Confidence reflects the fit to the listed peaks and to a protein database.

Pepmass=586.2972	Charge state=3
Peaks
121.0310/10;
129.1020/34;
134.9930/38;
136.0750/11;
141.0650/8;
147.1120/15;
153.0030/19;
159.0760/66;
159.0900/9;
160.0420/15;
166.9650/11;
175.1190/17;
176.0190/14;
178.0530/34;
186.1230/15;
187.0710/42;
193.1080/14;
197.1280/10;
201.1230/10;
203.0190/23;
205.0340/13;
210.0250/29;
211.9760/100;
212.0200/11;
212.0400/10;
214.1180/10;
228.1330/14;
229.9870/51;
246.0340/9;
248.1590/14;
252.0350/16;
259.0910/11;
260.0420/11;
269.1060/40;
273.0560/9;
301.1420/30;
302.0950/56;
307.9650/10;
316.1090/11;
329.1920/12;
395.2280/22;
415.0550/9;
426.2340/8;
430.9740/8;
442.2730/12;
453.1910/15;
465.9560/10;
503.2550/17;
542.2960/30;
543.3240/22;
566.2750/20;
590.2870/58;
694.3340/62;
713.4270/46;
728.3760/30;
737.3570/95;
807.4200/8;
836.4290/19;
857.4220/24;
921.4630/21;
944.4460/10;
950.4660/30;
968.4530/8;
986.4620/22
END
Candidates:
1) HMPSLQINVFSAQER (99%)
Molecular formula: C76H121N23O23S
Error: -1.6 ppm
Cleavages seen: 10 of 14
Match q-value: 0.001
Residues the ladder does not order: H1-M2, P3-S4, A12-E14
Peaks accounted for: 737.36 (y6), 694.33 (b6), 590.29 (y5), 269.11 (b2), 950.47 (y8), 921.46 (b8), 566.28 (b5), 836.43 (y7), 503.26 (y4), 175.12 (y1), 453.19 (b4), 426.23 (internal-PSLQ), 807.42 (b7)

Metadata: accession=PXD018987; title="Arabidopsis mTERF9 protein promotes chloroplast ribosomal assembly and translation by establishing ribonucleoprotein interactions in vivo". This sample is of Arabidopsis thaliana origin. The digest was prepared with trypsin. Measurements were performed with Q Exactive as the instrument.